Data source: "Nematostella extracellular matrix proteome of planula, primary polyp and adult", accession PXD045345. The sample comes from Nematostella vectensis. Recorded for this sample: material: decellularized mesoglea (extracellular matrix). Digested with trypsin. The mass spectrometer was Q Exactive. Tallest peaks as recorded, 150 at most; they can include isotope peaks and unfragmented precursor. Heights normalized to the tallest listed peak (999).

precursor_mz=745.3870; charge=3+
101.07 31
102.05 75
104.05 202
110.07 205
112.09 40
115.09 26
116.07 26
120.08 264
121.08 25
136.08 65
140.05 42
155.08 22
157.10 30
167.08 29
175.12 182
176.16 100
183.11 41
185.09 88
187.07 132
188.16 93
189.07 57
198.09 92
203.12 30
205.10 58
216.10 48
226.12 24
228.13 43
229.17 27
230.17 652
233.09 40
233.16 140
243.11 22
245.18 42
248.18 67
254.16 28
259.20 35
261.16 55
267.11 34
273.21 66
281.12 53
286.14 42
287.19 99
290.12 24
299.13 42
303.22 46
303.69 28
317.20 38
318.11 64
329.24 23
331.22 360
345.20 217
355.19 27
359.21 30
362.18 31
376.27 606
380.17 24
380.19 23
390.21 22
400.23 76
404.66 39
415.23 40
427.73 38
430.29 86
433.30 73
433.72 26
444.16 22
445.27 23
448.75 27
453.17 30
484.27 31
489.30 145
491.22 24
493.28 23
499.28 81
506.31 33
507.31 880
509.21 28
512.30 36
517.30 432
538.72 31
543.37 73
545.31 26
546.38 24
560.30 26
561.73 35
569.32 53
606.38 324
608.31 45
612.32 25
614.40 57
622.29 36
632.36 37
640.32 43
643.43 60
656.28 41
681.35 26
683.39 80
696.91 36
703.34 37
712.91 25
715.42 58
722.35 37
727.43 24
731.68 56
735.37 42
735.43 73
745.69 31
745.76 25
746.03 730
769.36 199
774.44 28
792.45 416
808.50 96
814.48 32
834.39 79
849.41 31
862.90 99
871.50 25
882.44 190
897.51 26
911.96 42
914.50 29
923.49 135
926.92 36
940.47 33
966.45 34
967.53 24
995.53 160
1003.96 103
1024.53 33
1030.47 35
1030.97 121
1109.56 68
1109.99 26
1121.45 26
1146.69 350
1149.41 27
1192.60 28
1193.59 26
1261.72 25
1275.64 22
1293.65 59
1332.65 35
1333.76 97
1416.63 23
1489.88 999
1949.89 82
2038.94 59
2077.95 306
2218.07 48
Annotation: y1 +K[+229.1629] = 376.27, y2 +M = 507.31, y2^2+ = 254.16, y3 +V = 606.38, y3^2+ = 303.69, y4 +E = 735.43, y5 +G = 792.45, y6 +M = 923.49, y7 +T = 1024.53, b2 +LF = 261.16, b5 +NQH = 640.32, b6 +E = 769.36, b7 +L = 882.44, b8 +L = 995.53, b9 +N = 1109.56, y2-H2O = 489.30, y4-H2O^2+ = 359.21, y5-H2O = 774.44, b10-H2O = 1192.60, b10-NH3 = 1193.59, b11-H2O = 1293.65, a2 = 233.16, a5 = 612.32, a8 = 967.53, int GEV = 286.14, int TMG = 290.12, int MGE = 318.11, int HEL-H2O = 362.18, int NQH = 380.17, int HEL = 380.19, int HELL = 493.28, int NQHE = 509.21, immonium Q = 101.07, immonium E = 102.05, immonium M = 104.05, immonium H = 110.07, immonium F = 120.08, whole tag = 230.17, immonium F M+1 = 121.08
Proposed sequence: LFNQHELLNTTMGEVMK[+229.1629]
Conf.: 99%
PTMs: a TMT 6/10/11-plex tag on K17 | Monoisotopic mass: 2233.1438 Da | Error: -2.1 ppm | Matched intensity: 40% | Backbone bonds with an ion: 13 of 16 | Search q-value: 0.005 | From protein: Enoyl reductase (ER) domain-containing protein (NEMVEDRAFT_v1g86996, A7RMP3) | Protein's organism: Nematostella vectensis